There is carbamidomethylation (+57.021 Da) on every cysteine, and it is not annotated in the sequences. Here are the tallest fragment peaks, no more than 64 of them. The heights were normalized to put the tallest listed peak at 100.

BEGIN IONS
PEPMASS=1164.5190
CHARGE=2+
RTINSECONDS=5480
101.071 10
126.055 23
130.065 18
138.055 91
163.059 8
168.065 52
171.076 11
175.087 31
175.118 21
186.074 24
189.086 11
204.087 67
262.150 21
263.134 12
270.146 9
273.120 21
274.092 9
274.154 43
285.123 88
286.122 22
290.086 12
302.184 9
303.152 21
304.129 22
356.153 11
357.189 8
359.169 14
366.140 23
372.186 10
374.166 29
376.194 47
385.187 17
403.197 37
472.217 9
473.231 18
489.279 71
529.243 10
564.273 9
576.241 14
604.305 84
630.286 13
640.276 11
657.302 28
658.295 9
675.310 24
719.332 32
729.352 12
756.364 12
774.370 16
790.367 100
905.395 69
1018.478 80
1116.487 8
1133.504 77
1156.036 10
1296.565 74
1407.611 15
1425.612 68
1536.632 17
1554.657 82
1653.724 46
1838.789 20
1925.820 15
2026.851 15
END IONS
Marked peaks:
m/z 175.118: y1
m/z 262.150: y2
m/z 376.194: y3
m/z 489.279: y4
m/z 604.305: y5
m/z 719.332: y6
m/z 790.367: y7
m/z 905.395: y8
m/z 1018.478: y9
m/z 1133.504: y10
m/z 1296.565: y11
m/z 1425.612: y12
m/z 1554.657: y13
m/z 1653.724: y14
m/z 1838.789: y16
m/z 1925.820: y17
m/z 403.197: b3
m/z 675.310: b6
m/z 774.370: b7
m/z 359.169: y3-17
m/z 1116.487: y10-17
m/z 640.276: y11-17^2
m/z 1407.611: y12-18
m/z 1536.632: y13-18
m/z 385.187: b3-18
m/z 472.217: b4-18
m/z 529.243: b5-18
m/z 657.302: b6-18
m/z 756.364: b7-18
m/z 274.154: a2
m/z 171.076: internal TS-18
m/z 189.086: internal TS
m/z 273.120: internal SGQ
m/z 304.129: internal W[Oxidation]T
m/z 372.186: internal SGQV
m/z 374.166: internal TSGQ
m/z 101.071: imm Q
Best candidate: VW[Oxidation]TSGQVEEYDLDADDINSR
Confidence: fair, 70%
Measured neutral mass: 2327.023 Da

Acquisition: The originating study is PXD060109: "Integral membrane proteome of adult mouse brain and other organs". The sample originates from Mus musculus. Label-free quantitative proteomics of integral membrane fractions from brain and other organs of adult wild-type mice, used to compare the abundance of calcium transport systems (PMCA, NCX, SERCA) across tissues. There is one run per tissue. Peptides were generated by digestion with trypsin.